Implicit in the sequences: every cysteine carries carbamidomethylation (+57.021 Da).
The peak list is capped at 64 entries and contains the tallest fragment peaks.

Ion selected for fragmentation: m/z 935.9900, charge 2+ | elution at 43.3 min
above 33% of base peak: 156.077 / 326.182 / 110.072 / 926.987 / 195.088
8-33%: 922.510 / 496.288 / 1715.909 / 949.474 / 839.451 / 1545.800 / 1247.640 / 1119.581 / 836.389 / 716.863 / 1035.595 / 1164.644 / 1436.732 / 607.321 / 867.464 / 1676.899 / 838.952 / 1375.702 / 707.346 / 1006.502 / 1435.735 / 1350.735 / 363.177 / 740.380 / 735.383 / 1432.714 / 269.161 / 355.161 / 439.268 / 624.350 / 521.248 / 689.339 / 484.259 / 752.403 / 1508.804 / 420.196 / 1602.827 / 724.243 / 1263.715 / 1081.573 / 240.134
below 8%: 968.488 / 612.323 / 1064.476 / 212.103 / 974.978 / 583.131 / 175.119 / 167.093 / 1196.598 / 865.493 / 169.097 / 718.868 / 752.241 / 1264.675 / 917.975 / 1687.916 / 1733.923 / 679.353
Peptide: HGPAGTSVELGLQQGIGLH
Probability: 0.99
PTMs: none; Molecular formula: C81H131N25O26; Monoisotopic mass: 1869.9697 Da; Intensity explained: 83%; Bond coverage: 17 of 18; From protein: Ataxin-1 (ATXN1, P54253)
Peak assignments:
ion	m/z
immonium H	110.072
y(1)	156.077
a(2)	167.093
int PA	169.097
b(2)	195.088
y(2)	269.161
y(3)	326.182
b(4)	363.177
b(5)	420.196
y(4)	439.268
y(5)	496.288
b(6)	521.248
y(6)-NH3	607.321
y(6)	624.350
b(14)-H2O^2	679.353
b(8)-H2O	689.339
b(8)	707.346
b(15)^2	716.863
y(7)-NH3	735.383
y(7)	752.403
b(9)	836.389
y(17)^2	838.952
y(17)^2 iso1	839.451
y(8)	865.493
y(18)^2	867.464
y(9)	922.510
precursor-H2O^2	926.987
b(10)	949.474
b(11)	1006.502
y(10)	1035.595
b(12)	1119.581
y(11)	1164.644
b(13)	1247.640
y(12)	1263.715
y(13)	1350.735
b(14)	1375.702
b(15)	1432.714
y(15)	1508.804
b(16)	1545.800
b(17)	1602.827
y(17)	1676.899
a(18)	1687.916
b(18)	1715.909
y(18)	1733.923

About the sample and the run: Origin (species): Homo sapiens. The technique used to fragment the peptides was HCD.